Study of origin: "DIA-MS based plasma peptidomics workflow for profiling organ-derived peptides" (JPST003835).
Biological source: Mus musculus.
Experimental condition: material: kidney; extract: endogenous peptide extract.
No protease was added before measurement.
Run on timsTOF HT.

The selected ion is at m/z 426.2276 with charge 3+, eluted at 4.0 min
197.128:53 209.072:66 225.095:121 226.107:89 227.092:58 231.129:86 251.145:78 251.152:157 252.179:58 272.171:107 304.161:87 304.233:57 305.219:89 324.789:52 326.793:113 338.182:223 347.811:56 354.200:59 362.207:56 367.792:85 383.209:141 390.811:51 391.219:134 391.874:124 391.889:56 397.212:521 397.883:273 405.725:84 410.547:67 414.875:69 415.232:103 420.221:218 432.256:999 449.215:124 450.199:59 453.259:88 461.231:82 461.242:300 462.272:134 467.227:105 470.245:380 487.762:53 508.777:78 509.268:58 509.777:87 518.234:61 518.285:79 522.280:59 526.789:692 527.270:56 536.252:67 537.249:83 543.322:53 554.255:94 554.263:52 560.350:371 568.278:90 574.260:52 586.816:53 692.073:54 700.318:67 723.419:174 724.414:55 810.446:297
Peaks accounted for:
304.161: y2 +RE
432.256: y3 +K
560.350: y4 +K
723.419: y5 +Y
362.207: y5 2+
810.446: y6 +S
405.725: y6 2+
470.245: y7 2+ +E
526.789: y8 2+ +L
225.095: b2 +SH
338.182: b3 +L
467.227: b4 +E
554.255: b5 +S
415.232: y3-NH3
543.322: y4-NH3
272.171: y4-NH3 2+
397.212: y6-NH3 2+
461.242: y7-H2O 2+
518.285: y8-NH3 2+
586.816: y9-NH3 2+
449.215: b4-H2O
536.252: b5-H2O
420.221: precursor-H2O 3+
251.152: internal-HL
Interpretation: SHLESYKKRE (very high)
PTMs: none | Chemical formula: C55H89N17O18 | Calculated mass: 1275.6571 Da | Precursor mass error: +3.0 ppm | Matched intensity: 63% | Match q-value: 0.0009 | Protein's organism: Mus musculus | Stretches of unproven order: S1-H2, R9-E10